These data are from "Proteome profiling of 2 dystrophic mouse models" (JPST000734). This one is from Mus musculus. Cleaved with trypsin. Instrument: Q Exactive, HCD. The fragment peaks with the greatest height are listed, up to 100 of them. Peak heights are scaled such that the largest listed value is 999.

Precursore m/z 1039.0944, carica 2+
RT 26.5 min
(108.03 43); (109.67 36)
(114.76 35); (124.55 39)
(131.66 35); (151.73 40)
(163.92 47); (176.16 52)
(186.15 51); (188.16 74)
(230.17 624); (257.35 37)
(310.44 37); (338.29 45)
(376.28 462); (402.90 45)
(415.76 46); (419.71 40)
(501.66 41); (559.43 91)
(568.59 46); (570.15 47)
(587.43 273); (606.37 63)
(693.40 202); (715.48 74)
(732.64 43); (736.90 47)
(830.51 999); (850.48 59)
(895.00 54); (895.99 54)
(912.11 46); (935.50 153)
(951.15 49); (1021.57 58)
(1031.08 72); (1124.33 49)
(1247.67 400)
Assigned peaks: y1+ +K(+229.16) (376.28), y3+ +TE (606.37), y4+ +S (693.40), y7+ +TNL (1021.57), y9+ +PE (1247.67), b1+ +(+229.16)-K(+229.16) (587.43), b2+ +Q (715.48), b3+ +D (830.51), a1+ (559.43), cleaved tag (230.17)
Peptide: (+229.16)-K(+229.16)QDPETNLSTEK(+229.16) (prob. 99%)
Mods: a TMT 6/10/11-plex tag on the N-terminus, a TMT 6/10/11-plex tag on K1 and a TMT 6/10/11-plex tag on K12
Calculated mass: 2076.1671 Da
Explained intensity: 69%
Bond coverage: 7 of 11
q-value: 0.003
Source protein: Kinesin-like protein KIF1B (Kif1b, Q60575)
Position in protein: 229-240
Species: Mus musculus
Residues the ladder does not order: P4-E5, T6-L8, T10-E11